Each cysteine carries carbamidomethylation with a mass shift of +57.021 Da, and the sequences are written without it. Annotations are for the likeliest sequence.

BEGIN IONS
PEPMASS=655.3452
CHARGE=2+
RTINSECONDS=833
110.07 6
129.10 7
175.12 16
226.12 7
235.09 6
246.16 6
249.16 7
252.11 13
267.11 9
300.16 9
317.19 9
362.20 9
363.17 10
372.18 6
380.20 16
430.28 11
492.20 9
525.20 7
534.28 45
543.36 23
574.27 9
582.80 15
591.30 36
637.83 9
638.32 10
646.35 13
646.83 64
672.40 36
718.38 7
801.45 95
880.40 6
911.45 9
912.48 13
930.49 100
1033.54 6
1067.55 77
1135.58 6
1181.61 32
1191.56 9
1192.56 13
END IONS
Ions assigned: 175.12 y1 +R, 246.16 y2 +A, 317.19 y3 +A, 430.28 y4 +L, 543.36 y5 +L, 672.40 y6 +E, 801.45 y7 +E, 930.49 y8 +E, 1067.55 y9 +H, 534.28 y9²⁺, 1181.61 y10 +N, 591.30 y10²⁺, 380.20 b3 +KNH, 880.40 b7, 1135.58 b10 +LAA, 912.48 y8-H2O, 226.12 b2-NH3, 362.20 b3-H2O, 646.35 precursor-H2O²⁺, 646.83 precursor-NH3²⁺, 252.11 internal-NH, 267.11 internal-HE, 525.20 internal-HEEE, 110.07 Imm-H
What it could be:
1. KNHEEELLAAR, probability 99%
Elemental formula: C55H92N18O19
Precursor mass error: -2.1 ppm
Matched intensity: 82%
Order not shown by the fragments: none

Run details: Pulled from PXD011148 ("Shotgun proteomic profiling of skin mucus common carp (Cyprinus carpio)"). Sample from Cyprinus carpio. Digestion enzyme: trypsin. What were the spectra measured on? TripleTOF 5600.